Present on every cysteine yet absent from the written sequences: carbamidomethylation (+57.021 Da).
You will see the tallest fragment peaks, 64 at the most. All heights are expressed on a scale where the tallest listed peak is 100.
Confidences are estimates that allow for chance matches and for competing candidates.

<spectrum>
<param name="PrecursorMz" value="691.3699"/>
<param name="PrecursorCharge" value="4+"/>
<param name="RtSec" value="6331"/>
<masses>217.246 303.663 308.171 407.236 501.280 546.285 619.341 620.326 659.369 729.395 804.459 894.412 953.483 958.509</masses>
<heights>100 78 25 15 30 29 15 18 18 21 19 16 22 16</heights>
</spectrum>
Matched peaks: b3 (308.171); b4 (407.236); y6 (619.341); b9 (953.483)
Call: AVHVAVDNFLATSKYDDIIASLTNGK - 0.60

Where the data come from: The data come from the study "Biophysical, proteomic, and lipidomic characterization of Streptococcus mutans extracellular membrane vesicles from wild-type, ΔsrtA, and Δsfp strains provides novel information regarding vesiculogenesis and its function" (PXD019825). Organism of origin: Streptococcus mutans serotype C. Recorded for this sample: material: cytoplasmic membrane; medium: Terleckyj defined medium; genotype: wild type. The digesting enzyme was trypsin. The mass spectrometer was Q Exactive HF.